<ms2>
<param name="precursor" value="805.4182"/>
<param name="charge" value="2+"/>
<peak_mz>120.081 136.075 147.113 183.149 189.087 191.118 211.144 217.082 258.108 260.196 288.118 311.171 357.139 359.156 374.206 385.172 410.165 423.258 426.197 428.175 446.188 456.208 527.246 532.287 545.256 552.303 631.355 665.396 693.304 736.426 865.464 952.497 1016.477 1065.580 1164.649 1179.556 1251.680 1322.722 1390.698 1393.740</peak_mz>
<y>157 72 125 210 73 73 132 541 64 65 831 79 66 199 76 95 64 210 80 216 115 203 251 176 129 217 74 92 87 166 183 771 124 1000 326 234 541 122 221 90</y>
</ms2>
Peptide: TDAASVLSEAIEYIK, almost certain, 99%
PTMs: none
Formula: C71H116N16O26
Calculated mass: 1608.8247 Da
Matched intensity: 74%
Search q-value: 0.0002
Neutral mass: 1608.822 Da
Stretches of unproven order: T1-D2, A10-I11
Fragment ions:
- y9, 1065.580
- b3, 288.118
- y8, 952.497
- b2, 217.082
- y11, 1251.680
- y10, 1164.649
- b6-H2O, 527.246
- y4, 552.303
- b5-H2O, 428.175
- y3, 423.258
- b4, 359.156
- y7, 865.464
- y6, 736.426
- b6, 545.256
- y1, 147.113
- y12, 1322.722
- b5, 446.188
- y13, 1393.740
- a2, 189.087
- immonium Y, 136.075
- y2, 260.196
- internal-DAA, 258.108

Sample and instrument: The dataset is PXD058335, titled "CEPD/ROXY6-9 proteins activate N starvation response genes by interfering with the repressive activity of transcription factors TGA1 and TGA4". The sample under study is from Arabidopsis thaliana. The enzyme used for digestion was trypsin. What were the spectra measured on? Q Exactive HF. Where isotope peaks gave a fragment's charge, it was converted to its singly charged m/z.